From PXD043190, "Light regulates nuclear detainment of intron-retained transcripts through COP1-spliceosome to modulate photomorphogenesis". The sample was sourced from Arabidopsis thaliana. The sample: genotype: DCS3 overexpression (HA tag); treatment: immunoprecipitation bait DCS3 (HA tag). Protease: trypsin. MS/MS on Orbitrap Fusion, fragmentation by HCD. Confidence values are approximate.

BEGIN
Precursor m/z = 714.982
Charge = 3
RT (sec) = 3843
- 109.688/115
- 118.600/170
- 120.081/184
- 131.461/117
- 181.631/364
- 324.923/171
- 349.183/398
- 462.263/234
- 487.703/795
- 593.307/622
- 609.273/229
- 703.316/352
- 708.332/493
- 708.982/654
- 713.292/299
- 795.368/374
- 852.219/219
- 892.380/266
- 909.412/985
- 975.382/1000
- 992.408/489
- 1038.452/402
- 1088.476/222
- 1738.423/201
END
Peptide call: QSGGREDFDIENSDMLSSR
Confidence: 90%
Also possible: none found
Mods: none | Formula: C85H135N27O36S | Backbone bonds with an ion: 8 of 18 | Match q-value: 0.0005 | Observed mass: 2141.924 Da | Residues the ladder does not order: Q1-D9, S17-R19
Fragment assignments: immonium F (120.081) | y(3) (349.183) | y(4) (462.263) | b(9)-H2O^2+ (487.703) | y(5) (593.307) | y(6) (708.332) | prec-H2O^3+ (708.982) | b(7)-NH3 (713.292) | y(7) (795.368) | y(8)-NH3 (892.380) | y(8) (909.412) | b(9)-NH3 (975.382) | b(9) (992.408) | y(9) (1038.452)